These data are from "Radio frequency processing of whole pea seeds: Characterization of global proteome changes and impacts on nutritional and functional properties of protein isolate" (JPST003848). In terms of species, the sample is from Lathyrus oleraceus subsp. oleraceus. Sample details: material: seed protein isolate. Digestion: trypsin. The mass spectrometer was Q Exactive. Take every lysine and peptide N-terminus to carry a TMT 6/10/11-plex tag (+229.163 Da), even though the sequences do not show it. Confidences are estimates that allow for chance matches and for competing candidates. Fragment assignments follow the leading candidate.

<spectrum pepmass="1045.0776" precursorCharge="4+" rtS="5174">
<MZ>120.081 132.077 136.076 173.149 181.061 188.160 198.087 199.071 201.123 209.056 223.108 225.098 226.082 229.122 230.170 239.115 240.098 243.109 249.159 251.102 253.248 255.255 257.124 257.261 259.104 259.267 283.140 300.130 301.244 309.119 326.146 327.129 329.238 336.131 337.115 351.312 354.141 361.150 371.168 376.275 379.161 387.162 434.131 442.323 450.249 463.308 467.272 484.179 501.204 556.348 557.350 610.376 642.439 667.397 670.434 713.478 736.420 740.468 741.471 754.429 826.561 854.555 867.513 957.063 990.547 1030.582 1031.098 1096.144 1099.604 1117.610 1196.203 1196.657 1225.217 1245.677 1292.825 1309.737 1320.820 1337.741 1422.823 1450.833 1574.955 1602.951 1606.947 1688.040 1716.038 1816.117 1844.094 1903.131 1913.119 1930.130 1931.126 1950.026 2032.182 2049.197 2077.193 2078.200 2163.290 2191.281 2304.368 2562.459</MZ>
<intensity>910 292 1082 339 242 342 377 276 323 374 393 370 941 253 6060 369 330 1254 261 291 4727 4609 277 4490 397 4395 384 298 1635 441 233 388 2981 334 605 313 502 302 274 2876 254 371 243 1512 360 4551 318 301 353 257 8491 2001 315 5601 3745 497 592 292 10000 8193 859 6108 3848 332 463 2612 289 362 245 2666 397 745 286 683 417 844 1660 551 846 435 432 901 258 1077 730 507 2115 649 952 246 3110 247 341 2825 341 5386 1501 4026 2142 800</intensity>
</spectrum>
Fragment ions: y1 +K = 376.275, y2 +S = 463.308, y3 +F = 610.376, y4 +G = 667.397, y5 +S = 754.429, y6 +L = 867.513, y7 +Y = 1030.582, y8 +S = 1117.610, y9 +Q = 1245.677, b1 +V = 329.238, b2 +L = 442.323, b3 +D = 557.350, b4 +L = 670.434, b5 +A = 741.471, b6 +I = 854.555, b10 = 1320.820, b13 +PGQ = 1602.951, b14 +L = 1716.038, b15 +Q = 1844.094, b16 +S = 1931.126, b17 +F = 2078.200, b18 +L = 2191.281, b18^2 = 1096.144, b19 +L = 2304.368, b20^2 +S = 1196.203, b22 +GN = 2562.459, y5-H2O = 736.420, y8-H2O = 1099.604, b16-H2O = 1913.119, b16-H2O^2 = 957.063, a1 = 301.244, a4 = 642.439, a5 = 713.478, a6 = 826.561, a10 = 1292.825, a13 = 1574.955, a14 = 1688.040, a16 = 1903.131, a18 = 2163.290, LS internal = 201.123, SY-CO internal = 223.108, NQ internal = 243.109, SY internal = 251.102, QQ internal = 257.124, SGN internal = 259.104, PGQ internal = 283.140, GNQ internal = 300.130, QSY-H2O internal = 361.150, QNQ internal = 371.168, QSY internal = 379.161, SGNQ internal = 387.162, PVNR internal = 467.272, immonium F = 120.081, immonium Y = 136.076, tag ion = 230.170
Best match: VLDLAIPVNRPGQLQSFLLSGNQNQQSYLSGFSK
Estimated confidence: 0.99
PTMs: only the fixed ones; Chemical formula: C182[13C]8H304N48[15N]2O55; Calculated monoisotopic mass: 4176.2737 Da; Precursor error: +1.8 ppm; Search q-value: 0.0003; Measured neutral mass: 4176.281 Da; Order not shown by the fragments: P7-R10, P11-Q13, G21-N22, Q23-Q25